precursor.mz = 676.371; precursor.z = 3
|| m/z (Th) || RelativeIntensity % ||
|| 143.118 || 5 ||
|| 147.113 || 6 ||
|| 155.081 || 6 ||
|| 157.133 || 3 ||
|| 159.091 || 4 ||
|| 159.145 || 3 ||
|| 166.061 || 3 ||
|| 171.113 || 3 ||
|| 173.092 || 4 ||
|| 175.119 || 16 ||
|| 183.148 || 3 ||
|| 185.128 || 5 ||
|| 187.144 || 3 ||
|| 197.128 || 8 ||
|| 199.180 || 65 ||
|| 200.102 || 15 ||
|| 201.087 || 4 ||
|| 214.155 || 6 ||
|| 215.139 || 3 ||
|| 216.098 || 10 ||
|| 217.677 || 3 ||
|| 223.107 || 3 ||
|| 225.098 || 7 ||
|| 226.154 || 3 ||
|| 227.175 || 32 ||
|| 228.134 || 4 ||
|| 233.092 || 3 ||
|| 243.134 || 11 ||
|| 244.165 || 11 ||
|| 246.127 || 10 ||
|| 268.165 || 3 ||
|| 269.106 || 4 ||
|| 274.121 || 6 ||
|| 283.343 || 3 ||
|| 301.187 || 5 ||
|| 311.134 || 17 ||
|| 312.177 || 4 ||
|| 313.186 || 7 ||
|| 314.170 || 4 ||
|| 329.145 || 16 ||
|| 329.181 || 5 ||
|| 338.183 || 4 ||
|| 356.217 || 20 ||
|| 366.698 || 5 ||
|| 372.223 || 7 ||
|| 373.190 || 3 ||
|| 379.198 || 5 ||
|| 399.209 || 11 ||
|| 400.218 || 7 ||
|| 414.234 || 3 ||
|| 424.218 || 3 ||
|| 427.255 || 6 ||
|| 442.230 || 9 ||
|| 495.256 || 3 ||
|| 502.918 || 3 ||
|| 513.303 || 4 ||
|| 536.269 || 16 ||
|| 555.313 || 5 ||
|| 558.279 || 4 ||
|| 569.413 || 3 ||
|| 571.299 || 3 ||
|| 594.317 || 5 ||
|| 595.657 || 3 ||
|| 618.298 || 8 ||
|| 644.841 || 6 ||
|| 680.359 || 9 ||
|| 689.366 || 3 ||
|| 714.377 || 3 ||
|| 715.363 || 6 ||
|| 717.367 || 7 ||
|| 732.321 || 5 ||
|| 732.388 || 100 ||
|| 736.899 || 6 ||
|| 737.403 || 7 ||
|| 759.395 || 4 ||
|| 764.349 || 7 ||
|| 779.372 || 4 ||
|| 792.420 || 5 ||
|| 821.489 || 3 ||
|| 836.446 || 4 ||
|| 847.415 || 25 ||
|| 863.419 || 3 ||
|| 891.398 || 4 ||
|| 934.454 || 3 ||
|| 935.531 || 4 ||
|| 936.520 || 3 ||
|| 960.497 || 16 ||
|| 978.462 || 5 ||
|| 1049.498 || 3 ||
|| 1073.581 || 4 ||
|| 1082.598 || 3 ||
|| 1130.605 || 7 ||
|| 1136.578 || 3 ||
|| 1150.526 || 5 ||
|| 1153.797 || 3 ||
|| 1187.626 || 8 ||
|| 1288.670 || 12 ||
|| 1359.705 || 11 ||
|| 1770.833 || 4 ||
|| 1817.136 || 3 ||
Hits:
  LLEAQIATGGIIDPVHSHR (prob. 0.99)
Mods: none | Bonds covered: 16 of 18 | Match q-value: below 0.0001 | Measured neutral mass: 2026.091 Da | Residues whose order the peaks leave open: P14-V15
Fragment matches: 175.12 y1 +R, 312.18 y2 +H, 399.21 y3 +S, 536.27 y4 +H, 732.39 y6 +PV, 366.70 y6 2+, 847.42 y7 +D, 960.50 y8 +I, 1073.58 y9 +I, 1130.61 y10 +G, 1187.63 y11 +G, 594.32 y11 2+, 1288.67 y12 +T, 644.84 y12 2+, 1359.71 y13 +A, 680.36 y13 2+, 736.90 y14 2+ +I, 836.45 y16 2+ +AQ, 227.18 b2 +LL, 356.22 b3 +E, 427.26 b4 +A, 555.31 b5 +Q, 714.38 y6-H2O, 715.36 y6-NH3, 792.42 y15-NH3 2+, 936.52 b10-H2O, 199.18 a2, 143.12 int(GI-CO), 155.08 int(AT-H2O), 157.13 int(IA-CO), 171.11 int(GI), 173.09 int(AT), 185.13 int(IA), 197.13 int(PV), 200.10 int(AQ), 201.09 int(EA), 215.14 int(LE-CO), 216.10 int(TGG), 225.10 int(HS), 228.13 int(GGI), 243.13 int(LE), 311.13 int(EAQ-H2O), 313.19 int(AQI), 314.17 int(LEA), 329.15 int(EAQ), 329.18 int(TGGI), 414.23 int(QIAT), 442.23 int(LEAQ), 558.28 int(PVHSH), 737.40 y14 2+ 13C

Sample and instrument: Sample: Dicentrarchus labrax. Sample details: material: liver; time: 85 days of feeding. The sample was digested using trypsin. Note that the instrument was Q Exactive.